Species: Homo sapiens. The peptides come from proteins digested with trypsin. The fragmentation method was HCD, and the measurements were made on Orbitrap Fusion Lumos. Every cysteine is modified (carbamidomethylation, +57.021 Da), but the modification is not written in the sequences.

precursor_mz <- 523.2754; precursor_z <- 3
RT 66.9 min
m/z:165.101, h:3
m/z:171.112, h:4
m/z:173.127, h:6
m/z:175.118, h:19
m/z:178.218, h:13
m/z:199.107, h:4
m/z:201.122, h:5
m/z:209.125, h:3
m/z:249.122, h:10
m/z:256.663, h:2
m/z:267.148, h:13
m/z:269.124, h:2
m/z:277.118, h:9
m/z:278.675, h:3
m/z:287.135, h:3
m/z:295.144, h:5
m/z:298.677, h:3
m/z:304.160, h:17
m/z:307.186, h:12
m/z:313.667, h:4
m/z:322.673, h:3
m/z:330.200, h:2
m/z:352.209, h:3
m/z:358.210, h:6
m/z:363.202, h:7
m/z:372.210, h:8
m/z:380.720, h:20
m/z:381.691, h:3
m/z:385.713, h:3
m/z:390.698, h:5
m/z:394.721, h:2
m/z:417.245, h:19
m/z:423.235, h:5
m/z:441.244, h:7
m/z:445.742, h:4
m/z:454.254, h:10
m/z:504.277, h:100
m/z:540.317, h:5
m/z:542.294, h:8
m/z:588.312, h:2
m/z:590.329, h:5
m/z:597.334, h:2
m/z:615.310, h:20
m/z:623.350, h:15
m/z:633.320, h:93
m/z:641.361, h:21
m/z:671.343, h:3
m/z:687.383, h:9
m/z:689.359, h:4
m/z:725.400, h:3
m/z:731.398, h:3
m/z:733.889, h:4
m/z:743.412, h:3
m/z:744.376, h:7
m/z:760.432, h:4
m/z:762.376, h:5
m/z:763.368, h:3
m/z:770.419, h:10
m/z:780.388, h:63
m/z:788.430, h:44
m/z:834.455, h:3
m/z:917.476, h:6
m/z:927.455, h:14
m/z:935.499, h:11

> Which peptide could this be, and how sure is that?
TPK[+114.0429]TVFFESLER
Assignment confidence: 99%
Runners-up: n/a

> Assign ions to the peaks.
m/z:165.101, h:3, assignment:?
m/z:171.112, h:4, assignment:a2
m/z:173.127, h:6, assignment:int(TV-CO)
m/z:175.118, h:19, assignment:y1
m/z:178.218, h:13, assignment:?
m/z:199.107, h:4, assignment:b2
m/z:201.122, h:5, assignment:int(TV)
m/z:209.125, h:3, assignment:y3++
m/z:249.122, h:10, assignment:int(FE-CO)
m/z:256.663, h:2, assignment:?
m/z:267.148, h:13, assignment:int(FF-CO)
m/z:269.124, h:2, assignment:?
m/z:277.118, h:9, assignment:int(FE)
m/z:278.675, h:3, assignment:?
m/z:287.135, h:3, assignment:y2-NH3
m/z:295.144, h:5, assignment:int(FF)
m/z:298.677, h:3, assignment:?
m/z:304.160, h:17, assignment:y2
m/z:307.186, h:12, assignment:?
m/z:313.667, h:4, assignment:?
m/z:322.673, h:3, assignment:?
m/z:330.200, h:2, assignment:?
m/z:352.209, h:3, assignment:?
m/z:358.210, h:6, assignment:?
m/z:363.202, h:7, assignment:?
m/z:372.210, h:8, assignment:?
m/z:380.720, h:20, assignment:?
m/z:381.691, h:3, assignment:y6-H2O++
m/z:385.713, h:3, assignment:b6-H2O++
m/z:390.698, h:5, assignment:y6++
m/z:394.721, h:2, assignment:b6++
m/z:417.245, h:19, assignment:y3
m/z:423.235, h:5, assignment:b3-H2O
m/z:441.244, h:7, assignment:b3
m/z:445.742, h:4, assignment:?
m/z:454.254, h:10, assignment:?
m/z:504.277, h:100, assignment:y4
m/z:540.317, h:5, assignment:int(PK[+114.0429]TV)
m/z:542.294, h:8, assignment:b4
m/z:588.312, h:2, assignment:?
m/z:590.329, h:5, assignment:int(K[+114.0429]TVF)
m/z:597.334, h:2, assignment:?
m/z:615.310, h:20, assignment:y5-H2O
m/z:623.350, h:15, assignment:b5-H2O
m/z:633.320, h:93, assignment:y5
m/z:641.361, h:21, assignment:b5
m/z:671.343, h:3, assignment:?
m/z:687.383, h:9, assignment:int(PK[+114.0429]TVF)
m/z:689.359, h:4, assignment:?
m/z:725.400, h:3, assignment:?
m/z:731.398, h:3, assignment:?
m/z:733.889, h:4, assignment:y11++
m/z:743.412, h:3, assignment:?
m/z:744.376, h:7, assignment:?
m/z:760.432, h:4, assignment:a6
m/z:762.376, h:5, assignment:y6-H2O
m/z:763.368, h:3, assignment:y6-NH3
m/z:770.419, h:10, assignment:b6-H2O
m/z:780.388, h:63, assignment:y6
m/z:788.430, h:44, assignment:b6
m/z:834.455, h:3, assignment:int(PK[+114.0429]TVFF)
m/z:917.476, h:6, assignment:?
m/z:927.455, h:14, assignment:y7
m/z:935.499, h:11, assignment:b7

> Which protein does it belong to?
Ubiquitin-like modifier-activating enzyme 6 (UBA6, A0AVT1), residues 293 to 304.

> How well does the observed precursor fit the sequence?
The m/z calculates to 523.2753, so the error is +0.1 ppm.

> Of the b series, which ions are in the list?
b2, b3, b4, b5, b6 and b7.